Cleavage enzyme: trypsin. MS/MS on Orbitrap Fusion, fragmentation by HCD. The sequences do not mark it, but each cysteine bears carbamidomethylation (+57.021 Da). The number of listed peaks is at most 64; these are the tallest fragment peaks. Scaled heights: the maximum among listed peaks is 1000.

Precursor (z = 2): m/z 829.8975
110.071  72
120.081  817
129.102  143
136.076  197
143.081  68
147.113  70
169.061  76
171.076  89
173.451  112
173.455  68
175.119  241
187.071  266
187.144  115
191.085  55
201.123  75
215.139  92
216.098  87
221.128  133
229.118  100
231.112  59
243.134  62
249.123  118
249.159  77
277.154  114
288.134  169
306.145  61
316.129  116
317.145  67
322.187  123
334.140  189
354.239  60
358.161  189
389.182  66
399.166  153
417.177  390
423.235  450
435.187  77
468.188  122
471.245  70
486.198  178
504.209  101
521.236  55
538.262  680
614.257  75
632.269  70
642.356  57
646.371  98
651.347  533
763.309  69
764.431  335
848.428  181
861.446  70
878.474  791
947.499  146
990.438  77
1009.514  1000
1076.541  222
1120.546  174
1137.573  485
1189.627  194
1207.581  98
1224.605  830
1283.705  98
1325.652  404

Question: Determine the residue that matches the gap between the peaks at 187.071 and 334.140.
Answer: Peak-to-peak difference 147.069; matches phenylalanine (F), residue mass 147.068.

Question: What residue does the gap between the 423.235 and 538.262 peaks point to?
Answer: Gap 115.027: aspartate (D), residue mass 115.027.

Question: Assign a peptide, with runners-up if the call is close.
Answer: EGFTSQMNLIDTFR 0.99

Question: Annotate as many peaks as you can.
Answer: 120.081 (immonium F), 169.061 (b(2)-H2O), 175.119 (y(1)), 187.071 (b(2)), 201.123 (ID-CO internal), 216.098 (SQ internal), 221.128 (FT-CO internal), 229.118 (ID internal), 231.112 (FT-H2O internal), 249.123 (FT internal), 306.145 (a(3)), 316.129 (b(3)-H2O), 317.145 (TSQ internal), 322.187 (y(2)), 334.140 (b(3)), 417.177 (b(4)-H2O), 423.235 (y(3)), 435.187 (b(4)), 504.209 (b(5)-H2O), 521.236 (y(4)-NH3), 538.262 (y(4)), 632.269 (b(6)-H2O), 651.347 (y(5)), 763.309 (b(7)-H2O), 764.431 (y(6)), 861.446 (y(7)-NH3), 878.474 (y(7)), 990.438 (b(9)-H2O), 1009.514 (y(8)), 1120.546 (y(9)-NH3), 1137.573 (y(9)), 1207.581 (y(10)-NH3), 1224.605 (y(10)), 1325.652 (y(11))

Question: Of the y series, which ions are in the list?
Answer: y1, y2, y3, y4, y5, y6, y7, y8, y9, y10 and y11.

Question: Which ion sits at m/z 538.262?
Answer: mz=538.262; ion=y(4); description=the last 4 residues (DTFR), charge 1+

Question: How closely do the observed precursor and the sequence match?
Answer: That is an error of +2.1 ppm, since the calculated m/z is 829.8958.